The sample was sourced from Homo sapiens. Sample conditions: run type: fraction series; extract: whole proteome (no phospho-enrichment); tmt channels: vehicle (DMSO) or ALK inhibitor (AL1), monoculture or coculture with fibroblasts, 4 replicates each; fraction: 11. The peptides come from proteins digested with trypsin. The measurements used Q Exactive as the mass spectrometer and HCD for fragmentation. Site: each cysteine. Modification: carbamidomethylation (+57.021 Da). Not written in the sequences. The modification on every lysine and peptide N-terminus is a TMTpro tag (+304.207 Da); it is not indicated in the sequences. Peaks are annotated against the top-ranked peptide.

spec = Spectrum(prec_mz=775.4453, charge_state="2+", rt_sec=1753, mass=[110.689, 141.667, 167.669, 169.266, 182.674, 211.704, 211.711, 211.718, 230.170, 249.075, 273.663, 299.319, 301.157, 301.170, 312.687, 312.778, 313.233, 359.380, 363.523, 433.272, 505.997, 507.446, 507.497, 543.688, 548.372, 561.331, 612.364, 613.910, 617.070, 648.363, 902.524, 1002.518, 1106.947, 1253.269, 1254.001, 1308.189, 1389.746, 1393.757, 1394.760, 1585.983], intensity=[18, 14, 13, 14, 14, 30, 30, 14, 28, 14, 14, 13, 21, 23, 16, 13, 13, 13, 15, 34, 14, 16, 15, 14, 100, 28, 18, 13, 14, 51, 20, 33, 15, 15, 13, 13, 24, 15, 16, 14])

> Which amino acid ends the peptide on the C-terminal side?
Lysine, written K.

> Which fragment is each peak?
548.37 -> y_2; 902.52 -> y_5; 433.27 -> b_1; 561.33 -> b_2; 648.36 -> b_3; 1002.52 -> b_6

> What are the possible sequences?
QQSPQEPK, 85%

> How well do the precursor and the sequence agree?
The theoretical value, m/z 775.4451, yields a relative error of +0.2 ppm.

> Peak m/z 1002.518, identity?
The ion at m/z 1002.518 is b_6, corresponding to the first 6 residues (QQSPQE), charge 1+.